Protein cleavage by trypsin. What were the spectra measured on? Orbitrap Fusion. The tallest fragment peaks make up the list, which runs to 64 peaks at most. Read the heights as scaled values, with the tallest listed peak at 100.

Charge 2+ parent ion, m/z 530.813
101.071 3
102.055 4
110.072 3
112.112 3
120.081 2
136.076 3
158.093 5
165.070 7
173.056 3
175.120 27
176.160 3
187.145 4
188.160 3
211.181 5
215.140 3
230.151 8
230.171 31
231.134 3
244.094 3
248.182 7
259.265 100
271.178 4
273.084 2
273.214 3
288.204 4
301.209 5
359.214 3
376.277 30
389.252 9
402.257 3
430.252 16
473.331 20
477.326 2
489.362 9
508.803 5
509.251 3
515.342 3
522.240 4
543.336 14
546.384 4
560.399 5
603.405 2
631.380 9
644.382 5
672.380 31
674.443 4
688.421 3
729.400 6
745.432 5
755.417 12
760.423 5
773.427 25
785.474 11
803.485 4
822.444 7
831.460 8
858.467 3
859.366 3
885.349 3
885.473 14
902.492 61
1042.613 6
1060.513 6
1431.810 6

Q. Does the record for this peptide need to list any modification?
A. Yes, list a TMT 6/10/11-plex tag on the N-terminus.

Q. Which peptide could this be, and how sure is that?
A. [+229.1629]-AEIETIR (0.99)

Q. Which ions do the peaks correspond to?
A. [(102.055, "E immonium"), (158.093, "y1-NH3"), (175.120, "y1"), (230.171, "intact tag"), (271.178, "y2-NH3"), (273.214, "a1"), (288.204, "y2"), (301.209, "b1"), (389.252, "y3"), (402.257, "a2"), (430.252, "b2"), (515.342, "a3"), (543.336, "b3"), (631.380, "y5"), (644.382, "a4"), (672.380, "b4"), (745.432, "a5"), (755.417, "b5-H2O"), (760.423, "y6"), (773.427, "b5")]